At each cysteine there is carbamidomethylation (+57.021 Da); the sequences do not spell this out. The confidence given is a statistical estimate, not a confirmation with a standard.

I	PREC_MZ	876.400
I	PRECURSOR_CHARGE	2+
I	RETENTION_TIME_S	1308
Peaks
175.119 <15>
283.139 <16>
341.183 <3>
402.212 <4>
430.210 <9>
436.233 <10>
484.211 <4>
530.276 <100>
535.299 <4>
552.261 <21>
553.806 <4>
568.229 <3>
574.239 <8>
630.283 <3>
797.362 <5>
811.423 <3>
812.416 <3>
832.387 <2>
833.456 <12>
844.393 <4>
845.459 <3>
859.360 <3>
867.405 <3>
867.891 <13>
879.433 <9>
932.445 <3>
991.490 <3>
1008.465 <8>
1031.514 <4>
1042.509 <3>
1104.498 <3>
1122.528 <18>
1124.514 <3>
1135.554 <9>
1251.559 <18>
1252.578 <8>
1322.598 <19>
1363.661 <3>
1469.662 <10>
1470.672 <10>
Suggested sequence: PGQFAENETNEVNFR
How sure: firm, 99%
Modified residues: none; Chemical formula: C75H110N22O27; Explained intensity: 46%; Organism: Homo sapiens; Neutral mass: 1750.785 Da; Order not fixed by the main ion series: P1-Q3, T9-E11, N13-F14
Assigned peaks: 175.119 y1+ | 283.139 b3+ | 402.212 a4+ | 430.210 b4+ | 436.233 y3+ | 484.211 b5-NH3+ | 535.299 y4+ | 630.283 b6+ | 867.405 precursor-H2O++ | 867.891 precursor-NH3++ | 879.433 y7+ | 1008.465 y8+ | 1104.498 y9-H2O+ | 1122.528 y9+ | 1251.559 y10+ | 1322.598 y11+ | 1469.662 y12+ | 1470.672 y12+ isotope

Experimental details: The sample comes from Homo sapiens. Sample conditions: run type: fraction series; strain: Jurkat; material: cell lysate; extract: ubiquitinated peptides (COFRADIC enrichment); method: Q Exactive. Fragment ions were generated by HCD.